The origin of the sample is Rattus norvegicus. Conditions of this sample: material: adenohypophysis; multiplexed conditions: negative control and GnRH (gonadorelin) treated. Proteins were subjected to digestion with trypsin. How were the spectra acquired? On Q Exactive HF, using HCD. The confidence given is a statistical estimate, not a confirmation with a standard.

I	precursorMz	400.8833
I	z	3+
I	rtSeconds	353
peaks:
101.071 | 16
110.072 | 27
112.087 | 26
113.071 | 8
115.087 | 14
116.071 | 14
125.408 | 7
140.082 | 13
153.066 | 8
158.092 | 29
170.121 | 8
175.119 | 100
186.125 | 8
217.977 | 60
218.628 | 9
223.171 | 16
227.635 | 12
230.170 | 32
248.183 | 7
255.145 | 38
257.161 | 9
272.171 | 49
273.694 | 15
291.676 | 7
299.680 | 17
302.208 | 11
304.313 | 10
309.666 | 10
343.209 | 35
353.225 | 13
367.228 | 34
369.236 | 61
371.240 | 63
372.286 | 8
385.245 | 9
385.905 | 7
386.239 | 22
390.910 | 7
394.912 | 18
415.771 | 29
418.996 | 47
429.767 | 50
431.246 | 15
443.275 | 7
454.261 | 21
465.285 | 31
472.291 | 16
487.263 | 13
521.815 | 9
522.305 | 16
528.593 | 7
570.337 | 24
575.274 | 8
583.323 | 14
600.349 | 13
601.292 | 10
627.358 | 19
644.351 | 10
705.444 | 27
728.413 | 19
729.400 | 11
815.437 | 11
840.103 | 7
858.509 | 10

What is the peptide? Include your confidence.
(tmt)-HSM(ox)QTPVR (confident, 98%)

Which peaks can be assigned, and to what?
175.119 y_1, 371.240 y_3, 367.228 b_1, 230.170 intact tag, 158.092 y_1-NH3, 110.072 immonium H, 112.087 immonium R-NH3, 454.261 b_2, 101.071 immonium Q, 472.291 y_4, 583.323 y_5-NH3, 600.349 y_5, 227.635 b_2 2+, 601.292 b_3, 257.161 y_2-NH3, 218.628 b_2-H2O 2+, 186.125 y_3 2+, 291.676 y_5-H2O 2+

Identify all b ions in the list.
b1, b2 and b3.